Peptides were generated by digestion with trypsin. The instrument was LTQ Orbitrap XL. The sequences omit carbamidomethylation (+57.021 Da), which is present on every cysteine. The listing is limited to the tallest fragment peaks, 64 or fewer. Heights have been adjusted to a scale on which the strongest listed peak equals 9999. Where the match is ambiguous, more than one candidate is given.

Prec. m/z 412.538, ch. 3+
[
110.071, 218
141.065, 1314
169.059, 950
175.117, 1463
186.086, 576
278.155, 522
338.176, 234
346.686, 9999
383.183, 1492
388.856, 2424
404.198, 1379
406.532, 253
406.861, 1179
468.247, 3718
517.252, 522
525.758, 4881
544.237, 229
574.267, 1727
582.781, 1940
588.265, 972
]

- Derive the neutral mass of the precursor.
  Take the m/z, subtract 1.00728, multiply what remains by 3, and you get 1234.592 Da.

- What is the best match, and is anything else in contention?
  {"ANDKDHHSRR": "99%"}

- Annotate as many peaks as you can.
  immonium H at 110.071 | b2-NH3 at 169.059 | y1 at 175.117 | b2 at 186.086 | y4^2 at 278.155 | y5-NH3^2 at 338.176 | y5^2 at 346.686 | y9^3 at 388.856 | y6^2 at 404.198 | parent-H2O^3 at 406.532 | parent-NH3^3 at 406.861 | y7^2 at 468.247 | y8-NH3^2 at 517.252 | y8^2 at 525.758 | b5 at 544.237 | y9-NH3^2 at 574.267 | y9^2 at 582.781